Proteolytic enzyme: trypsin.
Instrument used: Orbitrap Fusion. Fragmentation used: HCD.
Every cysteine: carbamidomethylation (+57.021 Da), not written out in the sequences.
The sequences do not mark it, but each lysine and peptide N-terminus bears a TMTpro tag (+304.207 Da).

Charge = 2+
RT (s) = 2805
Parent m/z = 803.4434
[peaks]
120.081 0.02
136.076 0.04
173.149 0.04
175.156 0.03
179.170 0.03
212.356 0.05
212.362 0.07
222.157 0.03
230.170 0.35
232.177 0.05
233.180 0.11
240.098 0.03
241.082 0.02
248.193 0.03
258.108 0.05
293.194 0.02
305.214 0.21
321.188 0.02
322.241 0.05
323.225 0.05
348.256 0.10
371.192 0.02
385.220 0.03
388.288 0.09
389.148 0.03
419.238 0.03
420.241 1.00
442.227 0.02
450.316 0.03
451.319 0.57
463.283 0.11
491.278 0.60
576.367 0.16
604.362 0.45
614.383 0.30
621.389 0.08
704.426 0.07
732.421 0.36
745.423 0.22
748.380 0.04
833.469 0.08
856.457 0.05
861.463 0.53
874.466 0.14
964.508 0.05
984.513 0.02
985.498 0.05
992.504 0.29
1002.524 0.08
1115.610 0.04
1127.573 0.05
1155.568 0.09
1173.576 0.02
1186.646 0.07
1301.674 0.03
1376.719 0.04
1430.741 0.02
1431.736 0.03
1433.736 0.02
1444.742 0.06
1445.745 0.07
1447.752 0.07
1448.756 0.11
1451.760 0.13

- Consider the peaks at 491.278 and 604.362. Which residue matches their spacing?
  The step is 113.084; leucine or isoleucine (L/I) has residue mass 113.084 and matches it.

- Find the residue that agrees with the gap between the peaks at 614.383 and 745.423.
  Observed difference: 131.040. Matching residue: methionine (M). Residue mass: 131.040.

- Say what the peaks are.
  451.319 is y1 +K | 614.383 is y2 +Y | 745.423 is y3 +M | 874.466 is y4 +E | 1002.524 is y5 +Q | 1115.610 is y6 +L | 1186.646 is y7 +A | 420.241 is b1 +D | 491.278 is b2 +A | 604.362 is b3 +L | 732.421 is b4 +Q | 861.463 is b5 +E | 992.504 is b6 +M | 1155.568 is b7 +Y | 856.457 is y4-18 | 984.513 is y5-18 | 985.498 is y5-17 | 463.283 is a2 | 576.367 is a3 | 704.426 is a4 | 833.469 is a5 | 964.508 is a6 | 1127.573 is a7 | 240.098 is internal-QE-18 | 258.108 is internal-QE | 371.192 is internal-LQE | 389.148 is internal-QEM | 442.227 is internal-ALQE | 136.076 is Y immonium | 305.214 is tag ion

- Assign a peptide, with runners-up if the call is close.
  DALQEMYK (99%)

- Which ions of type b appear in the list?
  b1, b2, b3, b4, b5, b6 and b7.

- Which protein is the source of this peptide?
  1-acylglycerol-3-phosphate O-acyltransferase 3 (Predicted), isoform CRA_b (Agpat3, A6JK33), residues 282 to 289.

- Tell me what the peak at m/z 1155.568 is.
  m/z 1155.568 = b7; the first 7 residues (DALQEMY), charge 1+.

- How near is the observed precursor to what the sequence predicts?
  That is an error of -0.4 ppm, since the calculated m/z is 803.4437.